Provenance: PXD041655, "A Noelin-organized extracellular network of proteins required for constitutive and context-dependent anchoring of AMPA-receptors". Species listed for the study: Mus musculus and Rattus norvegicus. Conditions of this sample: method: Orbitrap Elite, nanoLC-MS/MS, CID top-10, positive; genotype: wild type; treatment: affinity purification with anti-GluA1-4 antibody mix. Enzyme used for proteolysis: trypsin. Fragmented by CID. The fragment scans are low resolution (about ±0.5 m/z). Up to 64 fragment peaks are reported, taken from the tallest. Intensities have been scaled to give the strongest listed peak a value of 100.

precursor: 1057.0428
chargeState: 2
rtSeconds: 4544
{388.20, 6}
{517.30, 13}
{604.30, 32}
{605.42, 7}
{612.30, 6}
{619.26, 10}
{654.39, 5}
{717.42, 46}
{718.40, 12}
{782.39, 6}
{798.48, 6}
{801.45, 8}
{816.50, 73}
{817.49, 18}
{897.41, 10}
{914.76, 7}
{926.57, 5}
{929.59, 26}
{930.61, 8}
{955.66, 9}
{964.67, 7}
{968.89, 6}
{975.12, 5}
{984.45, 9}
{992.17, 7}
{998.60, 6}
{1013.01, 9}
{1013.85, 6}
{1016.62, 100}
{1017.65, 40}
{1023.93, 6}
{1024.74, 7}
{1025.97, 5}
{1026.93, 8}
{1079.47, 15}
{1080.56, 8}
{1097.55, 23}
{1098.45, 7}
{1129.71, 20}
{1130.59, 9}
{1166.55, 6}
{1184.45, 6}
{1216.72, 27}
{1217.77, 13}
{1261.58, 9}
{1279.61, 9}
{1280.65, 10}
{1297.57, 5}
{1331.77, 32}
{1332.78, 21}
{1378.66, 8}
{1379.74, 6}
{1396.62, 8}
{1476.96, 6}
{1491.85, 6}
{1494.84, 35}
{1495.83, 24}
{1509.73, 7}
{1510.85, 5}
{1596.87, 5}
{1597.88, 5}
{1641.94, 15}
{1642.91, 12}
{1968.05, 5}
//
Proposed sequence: VADWFYDSISIVLSEIQK (99%)
PTMs: none | Elemental formula: C99H149N21O30 | Monoisotopic mass: 2112.0779 Da | Precursor mass error: -3.3 ppm | Intensity explained: 86% | Bonds covered: 13 of 17 | Order taken from the database: V1-D3, I16-K18
Interpreted peaks: 1016.62 (y9), 816.50 (y7), 717.42 (y6), 1017.65 (y9 isotope), 1494.84 (y13), 1331.77 (y12), 604.30 (y5), 1216.72 (y11), 929.59 (y8), 1495.83 (y13 isotope), 1097.55 (b9), 1332.78 (y12 isotope), 1129.71 (y10), 817.49 (y7 isotope), 1079.47 (b9-H2O), 1641.94 (y14), 517.30 (y4), 1217.77 (y11 isotope), 718.40 (y6 isotope), 1642.91 (y14 isotope), 619.26 (b5), 897.41 (b7), 1130.59 (y10 isotope), 1279.61 (b11-H2O), 984.45 (b8), 1080.56 (b9-H2O isotope), 930.61 (y8 isotope), 1378.66 (b12-H2O), 1396.62 (b12), 914.76 (y15(2+)), 1098.45 (b9 isotope), 605.42 (y5 isotope), 1509.73 (b13), 782.39 (b6), 388.20 (y3), 1184.45 (b10), 998.60 (y9-H2O), 1491.85 (b13-H2O), 798.48 (y7-H2O), 1166.55 (b10-H2O), 1379.74 (b12-H2O isotope), 1476.96 (y13-H2O), 1596.87 (b14), 1510.85 (b13 isotope), 1297.57 (b11), 1597.88 (b14 isotope)